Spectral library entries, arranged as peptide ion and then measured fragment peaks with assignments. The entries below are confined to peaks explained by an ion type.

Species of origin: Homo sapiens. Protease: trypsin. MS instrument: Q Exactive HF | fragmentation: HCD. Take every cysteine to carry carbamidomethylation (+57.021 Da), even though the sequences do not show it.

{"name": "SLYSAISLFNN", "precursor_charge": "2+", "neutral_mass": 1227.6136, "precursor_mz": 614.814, "mz": [86.096,87.055,120.081,133.061,136.076,173.128,201.123,229.092,230.077,233.092,233.165,234.123,247.103,251.102,254.150,261.160,262.118,272.159,304.128,322.141,346.177,348.191,359.193,364.187,375.203,377.146,394.173,433.205,490.227,504.245,522.255,577.263,704.365], "i": [0.75,0.20,1.00,0.42,0.60,0.63,0.41,0.05,0.28,0.05,0.05,0.04,0.40,0.06,0.06,0.06,0.24,0.07,0.11,0.06,0.06,0.09,0.05,0.09,0.04,0.21,0.14,0.09,0.05,0.19,0.09,0.05,0.04], "annotation": ["imm. L/I","imm. N","imm. F","y1","imm. Y","a2","b2","y2-H2O","y2-NH3","internal YS-H2O","internal LF-CO","internal FN-CO","y2","internal YS","internal SAI-H2O","internal LF","internal FN","internal SAI","internal YSA-H2O","internal YSA","b3-H2O","internal SLF","internal SAIS","b3","internal LFN","y3-NH3","y3","b4-H2O","y4-NH3","b5-H2O","b5","y5-NH3","b7-H2O"]}
How sure: 0.99